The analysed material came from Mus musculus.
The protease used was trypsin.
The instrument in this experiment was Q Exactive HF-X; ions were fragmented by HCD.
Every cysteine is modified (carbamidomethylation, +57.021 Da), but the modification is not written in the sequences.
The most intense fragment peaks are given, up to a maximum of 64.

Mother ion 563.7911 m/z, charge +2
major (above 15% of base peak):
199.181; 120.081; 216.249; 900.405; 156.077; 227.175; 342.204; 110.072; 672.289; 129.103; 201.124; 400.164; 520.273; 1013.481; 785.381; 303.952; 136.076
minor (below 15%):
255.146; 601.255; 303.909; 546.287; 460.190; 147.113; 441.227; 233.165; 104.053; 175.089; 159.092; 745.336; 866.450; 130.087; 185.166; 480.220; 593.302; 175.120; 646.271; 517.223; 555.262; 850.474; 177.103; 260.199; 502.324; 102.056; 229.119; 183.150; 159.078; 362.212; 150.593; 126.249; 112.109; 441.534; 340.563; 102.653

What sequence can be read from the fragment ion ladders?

At charge 2+, a precursor m/z of 563.7911 gives a neutral mass of 1125.568 Da.

Take water plus a proton (19.018) as the start and read the y series from the C-terminus:
y1 156.077: +137.059 = H
y2 255.146: +99.069 = V
y3 441.227: +186.081 = W
y4 601.255: +160.028 = C(+57.02)
y5 672.289: +71.034 = A
y6 785.381: +113.092 = L/I
y7 900.405: +115.024 = D
y8 1013.481: +113.076 = L/I
Gap from the last y ion to MH+: 113.09 = L/I

For the b series, read from the N-terminus and start from a proton (1.007):
b2 227.175: +226.168 = a gap consistent with L/I + L/I
b3 342.204: +115.029 = D

ILDIACWVH matches; calculated mass 1125.564 Da. These steps cannot tell L from I.

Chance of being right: 0.99
Annotation: imm(H) (110.072) | y1 (156.077) | imm(W) (159.092) | a2 (199.181) | int(LD-CO) (201.124) | b2 (227.175) | int(LD) (229.119) | y2 (255.146) | b3 (342.204) | y3 (441.227) | int(DIAC) (460.190) | int(ACWV) (517.223) | y4 (601.255) | y5 (672.289) | y6 (785.381) | y7 (900.405) | y8 (1013.481)